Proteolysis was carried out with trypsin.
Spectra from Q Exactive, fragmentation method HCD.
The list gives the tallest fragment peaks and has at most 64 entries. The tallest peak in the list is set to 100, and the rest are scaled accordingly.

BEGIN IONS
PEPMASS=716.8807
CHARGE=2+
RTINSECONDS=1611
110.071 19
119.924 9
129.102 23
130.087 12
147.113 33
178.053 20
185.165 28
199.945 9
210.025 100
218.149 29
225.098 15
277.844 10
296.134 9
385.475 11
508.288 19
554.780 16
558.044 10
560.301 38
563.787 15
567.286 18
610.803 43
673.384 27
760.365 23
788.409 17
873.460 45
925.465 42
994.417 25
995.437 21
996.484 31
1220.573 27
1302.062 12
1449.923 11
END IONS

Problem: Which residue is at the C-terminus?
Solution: K, that is, lysine.

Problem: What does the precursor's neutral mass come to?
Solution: 1431.747 Da, from (m/z − 1.00728) × 2.

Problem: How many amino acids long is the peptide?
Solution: The peptide is 14 residues long.

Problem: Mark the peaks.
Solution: {"110.071": "Imm-H", "129.102": "y1-H2O", "130.087": "y1-NH3", "147.113": "y1", "185.165": "a2", "218.149": "y2", "225.098": "internal-SH", "296.134": "internal-SHA", "508.288": "b5", "560.301": "y6", "563.787": "b11-H2O++", "567.286": "y11++", "610.803": "y12++", "673.384": "y7", "760.365": "b7", "788.409": "y8", "873.460": "b8", "925.465": "y9"}

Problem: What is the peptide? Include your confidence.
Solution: VISHAHDLPSSAAK (99%)

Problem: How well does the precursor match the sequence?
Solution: Compared with the calculated m/z (716.8808), the error amounts to -0.1 ppm.

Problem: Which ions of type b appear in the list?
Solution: b5, b7 and b8.

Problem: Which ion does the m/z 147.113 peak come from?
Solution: The peak at m/z 147.113 belongs to y1, i.e. the last residue (K), charge 1+.